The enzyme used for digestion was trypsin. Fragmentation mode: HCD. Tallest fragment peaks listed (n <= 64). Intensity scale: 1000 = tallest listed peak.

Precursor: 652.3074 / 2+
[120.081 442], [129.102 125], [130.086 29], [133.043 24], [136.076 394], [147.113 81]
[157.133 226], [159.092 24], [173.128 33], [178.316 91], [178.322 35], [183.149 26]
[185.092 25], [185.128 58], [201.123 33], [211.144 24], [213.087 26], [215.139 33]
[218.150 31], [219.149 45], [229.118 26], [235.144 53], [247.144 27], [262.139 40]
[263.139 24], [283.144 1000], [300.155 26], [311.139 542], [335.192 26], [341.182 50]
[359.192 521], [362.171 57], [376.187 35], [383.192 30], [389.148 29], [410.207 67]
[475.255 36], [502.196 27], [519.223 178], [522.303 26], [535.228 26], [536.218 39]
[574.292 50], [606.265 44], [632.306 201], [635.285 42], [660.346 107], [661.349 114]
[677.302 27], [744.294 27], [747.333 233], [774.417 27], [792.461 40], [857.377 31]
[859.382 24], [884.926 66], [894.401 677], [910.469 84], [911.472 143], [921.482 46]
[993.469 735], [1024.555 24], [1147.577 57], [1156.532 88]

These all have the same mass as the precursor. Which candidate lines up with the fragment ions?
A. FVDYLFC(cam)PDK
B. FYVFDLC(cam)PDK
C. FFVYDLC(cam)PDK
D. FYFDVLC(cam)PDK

Option B, FYVFDLC(cam)PDK.

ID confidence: 0.99
Identified fragments:
a2	283.144
y8	993.469
y7	894.401
b2	311.139
y3	359.192
imm. F	120.081
imm. Y	136.076
y6	747.333
y5	632.306
y4	519.223
y1-H2O	129.102
y9	1156.532
y1	147.113
b3	410.207
VFD internal	362.171
YV-CO internal	235.144
y3-H2O	341.182
VF-CO internal	219.149
y2	262.139
FDLC(cam) internal	536.218
VFDL internal	475.255
FDL internal	376.187
DL-CO internal	201.123
y1-NH3	130.086
DLC(cam) internal	389.148
y4-NH3	502.196
VF internal	247.144
PD internal	213.087
DL internal	229.118
PD-CO internal	185.092
imm. C(cam)	133.043
YV internal	263.139